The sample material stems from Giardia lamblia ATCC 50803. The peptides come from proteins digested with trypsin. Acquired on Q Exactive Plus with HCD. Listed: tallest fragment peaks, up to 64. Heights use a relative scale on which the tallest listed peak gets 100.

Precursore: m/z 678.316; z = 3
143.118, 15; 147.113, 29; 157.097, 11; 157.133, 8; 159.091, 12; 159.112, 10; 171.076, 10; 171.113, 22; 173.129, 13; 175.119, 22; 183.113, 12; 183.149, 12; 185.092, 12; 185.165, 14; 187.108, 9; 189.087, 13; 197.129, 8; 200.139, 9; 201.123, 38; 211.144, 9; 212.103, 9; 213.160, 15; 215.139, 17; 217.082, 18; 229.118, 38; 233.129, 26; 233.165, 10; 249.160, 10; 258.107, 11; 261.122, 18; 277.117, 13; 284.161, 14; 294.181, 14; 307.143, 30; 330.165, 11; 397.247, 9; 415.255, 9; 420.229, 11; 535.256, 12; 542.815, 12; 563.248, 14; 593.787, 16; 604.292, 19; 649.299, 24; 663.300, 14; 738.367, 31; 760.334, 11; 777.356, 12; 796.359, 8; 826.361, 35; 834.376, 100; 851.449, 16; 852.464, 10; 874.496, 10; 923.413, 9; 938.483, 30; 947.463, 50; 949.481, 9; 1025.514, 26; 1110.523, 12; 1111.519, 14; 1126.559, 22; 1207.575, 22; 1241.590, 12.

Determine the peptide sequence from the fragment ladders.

A precursor at m/z 678.316 with charge 3+ means a neutral mass of 2031.926 Da.

y series, read from the C-terminus, starting from water plus a proton (19.018):
y1 147.113: +128.095 = K
y2 307.143: +160.030 = C(+57.02)
y3 420.229: +113.086 = L/I
y4 535.256: +115.027 = D
y5 649.299: +114.043 = N
y6 777.356: +128.057 = Q
y7 834.376: +57.020 = G
y8 947.463: +113.087 = L/I
y9 1110.523: +163.060 = Y
y10 1207.575: +97.052 = P
What remains between the final y ion and the whole peptide (MH+)? 825.36 = an unresolved gap

b series (read from the N-terminus; start 1.007, a proton):
b2 171.113: +170.106 = a gap that may be A + V, or G + L/I (this step gives no order)
b? 663.300: +492.187 = an unresolved gap
b? 826.361: +163.061 = Y
b? 923.413: +97.052 = P

These singly charged ions give only part of the sequence: <170.106><492.187>YPYLGQNDLC[Carbamidomethyl]K. Mass does not tell L from I, so L stands for either.

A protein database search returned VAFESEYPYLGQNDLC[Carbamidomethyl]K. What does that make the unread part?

VA accounts for the 170.106 gap (calc. 170.106).
FESE accounts for the 492.187 gap (calc. 492.186).
Peptide mass: 2031.925 Da (calculated).

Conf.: 0.99
Annotation: {"834.376": "y7", "947.463": "y8", "826.361": "b7", "307.143": "y2", "147.113": "y1", "649.299": "y5", "1207.575": "y10", "171.113": "b2", "604.292": "y10^2", "143.118": "a2", "663.300": "b6", "1111.519": "y9 13C", "1110.523": "y9", "777.356": "y6", "535.256": "y4", "760.334": "y6-NH3", "420.229": "y3", "923.413": "b8"}